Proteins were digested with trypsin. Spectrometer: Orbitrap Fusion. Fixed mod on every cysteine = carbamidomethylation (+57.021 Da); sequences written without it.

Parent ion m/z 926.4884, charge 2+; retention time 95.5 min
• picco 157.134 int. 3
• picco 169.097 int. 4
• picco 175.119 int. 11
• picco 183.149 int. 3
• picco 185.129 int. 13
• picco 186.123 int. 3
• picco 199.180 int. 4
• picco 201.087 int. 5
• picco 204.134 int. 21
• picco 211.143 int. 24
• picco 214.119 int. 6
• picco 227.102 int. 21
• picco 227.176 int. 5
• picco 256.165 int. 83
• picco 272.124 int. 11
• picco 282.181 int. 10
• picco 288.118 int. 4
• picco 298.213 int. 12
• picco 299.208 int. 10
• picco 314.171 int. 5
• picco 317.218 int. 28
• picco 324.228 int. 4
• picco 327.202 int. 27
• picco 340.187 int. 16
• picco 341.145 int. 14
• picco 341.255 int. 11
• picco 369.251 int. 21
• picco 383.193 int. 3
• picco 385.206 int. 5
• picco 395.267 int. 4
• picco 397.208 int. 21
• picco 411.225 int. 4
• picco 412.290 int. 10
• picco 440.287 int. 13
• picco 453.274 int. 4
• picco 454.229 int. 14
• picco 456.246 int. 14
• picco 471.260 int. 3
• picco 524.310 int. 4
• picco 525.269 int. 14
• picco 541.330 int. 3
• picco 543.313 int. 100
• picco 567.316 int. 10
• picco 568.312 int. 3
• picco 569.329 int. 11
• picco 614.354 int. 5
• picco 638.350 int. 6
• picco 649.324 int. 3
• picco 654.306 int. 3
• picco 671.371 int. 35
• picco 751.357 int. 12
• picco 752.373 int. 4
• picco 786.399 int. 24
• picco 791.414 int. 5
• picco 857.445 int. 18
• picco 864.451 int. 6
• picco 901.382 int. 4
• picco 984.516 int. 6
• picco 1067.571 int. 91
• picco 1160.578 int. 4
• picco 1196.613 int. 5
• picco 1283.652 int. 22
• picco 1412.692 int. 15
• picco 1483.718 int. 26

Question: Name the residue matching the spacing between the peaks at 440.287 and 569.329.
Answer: With a residue mass of 129.043, glutamate (E) matches the gap of 129.042.

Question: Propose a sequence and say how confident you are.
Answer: AALLAESEPLADGAPEIGK (confidence 0.99)

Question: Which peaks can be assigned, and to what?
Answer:
- y2, 204.134
- y3, 317.218
- y5, 543.313
- y6, 614.354
- y7, 671.371
- y8, 786.399
- y11, 1067.571
- y12, 1196.613
- y13, 1283.652
- y14, 1412.692
- y15, 1483.718
- b3, 256.165
- b4, 369.251
- b5, 440.287
- b6, 569.329
- y2-18, 186.123
- y3-18, 299.208
- b7-18, 638.350
- b9-18, 864.451
- a4, 341.255
- a5, 412.290
- internal AL-28, 157.134
- internal AP, 169.097
- internal PL-28, 183.149
- internal AL, 185.129
- internal LL-28, 199.180
- internal AE, 201.087
- internal PL, 211.143
- internal EP, 227.102
- internal LL, 227.176
- internal PLA, 282.181
- internal AES, 288.118
- internal ALL, 298.213
- internal LAE, 314.171
- internal EPL, 340.187
- internal DGAP, 341.145
- internal PLAD, 397.208
- internal EPLA, 411.225
- internal PLADG, 454.229
- internal PLADGA, 525.269